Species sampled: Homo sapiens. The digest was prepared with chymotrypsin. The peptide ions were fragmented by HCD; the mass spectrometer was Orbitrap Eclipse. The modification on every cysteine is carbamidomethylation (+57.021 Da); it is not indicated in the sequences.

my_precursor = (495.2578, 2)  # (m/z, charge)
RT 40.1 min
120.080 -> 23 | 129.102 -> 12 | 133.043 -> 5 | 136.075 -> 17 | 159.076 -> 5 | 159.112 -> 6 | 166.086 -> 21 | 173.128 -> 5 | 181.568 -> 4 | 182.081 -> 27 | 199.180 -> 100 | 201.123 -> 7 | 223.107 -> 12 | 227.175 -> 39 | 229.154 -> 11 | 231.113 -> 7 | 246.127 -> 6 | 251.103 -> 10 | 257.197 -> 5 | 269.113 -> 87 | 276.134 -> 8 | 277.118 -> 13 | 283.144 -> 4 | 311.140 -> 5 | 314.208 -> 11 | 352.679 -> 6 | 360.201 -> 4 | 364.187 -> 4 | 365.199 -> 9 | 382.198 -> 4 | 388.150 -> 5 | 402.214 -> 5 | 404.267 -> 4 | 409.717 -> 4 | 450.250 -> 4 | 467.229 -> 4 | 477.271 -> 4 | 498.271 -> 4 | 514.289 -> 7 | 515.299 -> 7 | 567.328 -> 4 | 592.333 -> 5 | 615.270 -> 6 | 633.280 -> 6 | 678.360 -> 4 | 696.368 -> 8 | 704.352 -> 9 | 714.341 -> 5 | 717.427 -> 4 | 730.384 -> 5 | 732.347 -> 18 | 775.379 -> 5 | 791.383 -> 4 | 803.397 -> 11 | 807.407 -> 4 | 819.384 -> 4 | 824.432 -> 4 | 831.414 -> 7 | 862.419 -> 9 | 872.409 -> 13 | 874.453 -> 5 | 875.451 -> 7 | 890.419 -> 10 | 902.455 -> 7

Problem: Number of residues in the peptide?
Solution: The peptide is 7 residues long.

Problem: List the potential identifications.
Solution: KKFYEQF
Chance of being right: 99%

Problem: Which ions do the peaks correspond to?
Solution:
* 166.086 = y1
* 257.197 = b2
* 404.267 = b3
* 567.328 = b4
* 696.368 = b5
* 824.432 = b6
* 276.134 = y2-H2O
* 277.118 = y2-NH3
* 678.360 = b5-H2O
* 807.407 = b6-NH3
* 120.080 = F immonium
* 136.075 = Y immonium